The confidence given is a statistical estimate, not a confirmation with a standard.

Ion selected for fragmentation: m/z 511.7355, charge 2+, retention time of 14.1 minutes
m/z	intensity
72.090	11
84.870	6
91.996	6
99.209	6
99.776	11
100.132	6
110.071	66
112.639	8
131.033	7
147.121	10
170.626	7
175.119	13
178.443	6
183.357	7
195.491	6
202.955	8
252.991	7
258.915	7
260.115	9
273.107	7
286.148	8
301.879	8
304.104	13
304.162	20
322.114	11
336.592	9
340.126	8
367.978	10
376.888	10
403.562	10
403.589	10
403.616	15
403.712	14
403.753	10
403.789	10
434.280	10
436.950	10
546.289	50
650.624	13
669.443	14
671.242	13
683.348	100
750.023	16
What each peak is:
y1 +R 175.119
y2 +E 304.162
y4 +LE 546.289
y5 +H 683.348
b3 +DSH 340.126
y2-H2O 286.148
b3-H2O 322.114
imm. H 110.071
Candidate: DSHHLEER (98%)
Modifications: none | Calculated mass: 1021.4577 Da | Error: -1.2 ppm | Matched intensity: 46% | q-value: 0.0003 | Species: Schistosoma mansoni | Order taken from the database: D1-H3, L5-E6

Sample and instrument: Species: Schistosoma mansoni. Recorded for this sample: material: esophageal fragment; time: adult, 45 days after mouse infection. The proteins had been digested by trypsin.